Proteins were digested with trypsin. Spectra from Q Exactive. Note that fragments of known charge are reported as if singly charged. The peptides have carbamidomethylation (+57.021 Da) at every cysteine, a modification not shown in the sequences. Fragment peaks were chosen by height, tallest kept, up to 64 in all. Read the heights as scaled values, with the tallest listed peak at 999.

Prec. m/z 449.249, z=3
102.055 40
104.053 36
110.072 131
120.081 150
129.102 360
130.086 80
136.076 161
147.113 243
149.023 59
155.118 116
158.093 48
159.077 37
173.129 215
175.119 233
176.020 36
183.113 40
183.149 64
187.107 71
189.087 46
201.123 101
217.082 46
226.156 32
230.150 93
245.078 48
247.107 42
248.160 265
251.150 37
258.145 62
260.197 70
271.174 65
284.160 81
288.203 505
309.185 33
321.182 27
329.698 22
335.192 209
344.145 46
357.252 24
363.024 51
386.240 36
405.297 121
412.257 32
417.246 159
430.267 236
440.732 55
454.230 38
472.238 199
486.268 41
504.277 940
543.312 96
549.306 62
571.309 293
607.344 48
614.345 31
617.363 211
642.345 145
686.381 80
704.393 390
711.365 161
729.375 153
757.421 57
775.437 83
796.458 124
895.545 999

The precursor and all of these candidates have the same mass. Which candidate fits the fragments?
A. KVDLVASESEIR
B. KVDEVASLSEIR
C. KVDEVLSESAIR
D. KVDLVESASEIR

B, i.e. KVDEVASLSEIR. Matched fragment ions of the b and y series: 4 for A, 12 for B, 5 for C and 4 for D.

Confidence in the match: near certain, 99%
Matched peaks: y1 at 175.119 | y2 at 288.203 | y3 at 417.246 | y4 at 504.277 | y5 at 617.363 | y5++ at 309.185 | y6 at 704.393 | y7 at 775.437 | b4 at 472.238 | b5 at 571.309 | b6 at 642.345 | b7 at 729.375 | y1-NH3 at 158.093 | y2-NH3 at 271.174 | y4-H2O at 486.268 | y6-H2O at 686.381 | y7-H2O at 757.421 | b4-H2O at 454.230 | b7-H2O at 711.365 | a5 at 543.312 | int(AS) at 159.077 | int(SL-CO) at 173.129 | int(SL-H2O) at 183.113 | int(SE-CO) at 189.087 | int(SL) at 201.123 | int(SE) at 217.082 | int(DE) at 245.078 | int(VAS) at 258.145 | int(VDE) at 344.145 | immonium E at 102.055